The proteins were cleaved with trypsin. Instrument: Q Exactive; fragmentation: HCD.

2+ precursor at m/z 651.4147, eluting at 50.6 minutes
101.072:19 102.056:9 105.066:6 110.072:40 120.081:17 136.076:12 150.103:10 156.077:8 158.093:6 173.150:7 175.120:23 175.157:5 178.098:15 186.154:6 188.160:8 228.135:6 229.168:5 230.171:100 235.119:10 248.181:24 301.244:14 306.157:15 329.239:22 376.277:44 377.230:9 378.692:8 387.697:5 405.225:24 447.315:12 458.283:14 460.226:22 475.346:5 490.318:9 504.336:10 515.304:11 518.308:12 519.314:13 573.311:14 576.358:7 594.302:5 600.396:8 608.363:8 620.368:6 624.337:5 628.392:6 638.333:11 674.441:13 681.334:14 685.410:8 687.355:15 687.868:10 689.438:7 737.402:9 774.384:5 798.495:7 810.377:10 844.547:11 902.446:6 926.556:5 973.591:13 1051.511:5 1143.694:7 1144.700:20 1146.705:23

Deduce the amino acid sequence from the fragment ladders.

For precursor m/z 651.4147 and charge 2+: neutral mass 1300.815 Da.

Starting from water plus a proton (19.018), the y series reads from the C-terminus:
y1 376.277: +357.259 = K(+229.16)
y2 504.336: +128.059 = Q
y4 674.441: +170.105 = maybe A + V, or G + L/I; order not shown
y6 844.547: +170.106 = maybe A + V, or G + L/I; order not shown
y7 973.591: +129.044 = E
Gap from the last y ion to MH+: 328.23 = V with the terminal +229.16

Reading the b ions from the N-terminus, with a proton (1.007) as the start:
b1 329.239: +328.232 = V with the terminal +229.16
b2 458.283: +129.044 = E
b3 515.304: +57.021 = G
b4 628.392: +113.088 = L/I
b5 685.410: +57.018 = G
b6 798.495: +113.085 = L/I
b7 926.556: +128.061 = Q
From the last b ion to the whole peptide (MH+, less water): 357.26 = K(+229.16)

The spectrum matches [+229.1629]-VEGLGLQK[+229.1629], whose calculated mass is 1300.812 Da. Caveat: nothing in these steps tells L from I.

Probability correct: 0.99
Fragment assignments: y1 +K[+229.1629] at 376.277; y2 +Q at 504.336; y4 +GL at 674.441; y6 +GL at 844.547; y7 +E at 973.591; b1 +[+229.1629]-V at 329.239; b2 +E at 458.283; b3 +G at 515.304; b4 +L at 628.392; b5 +G at 685.410; b6 +L at 798.495; b7 +Q at 926.556; y3-NH3 at 600.396; a1 at 301.244; internal GLG at 228.135; Q immonium at 101.072; E immonium at 102.056; cleaved tag at 230.171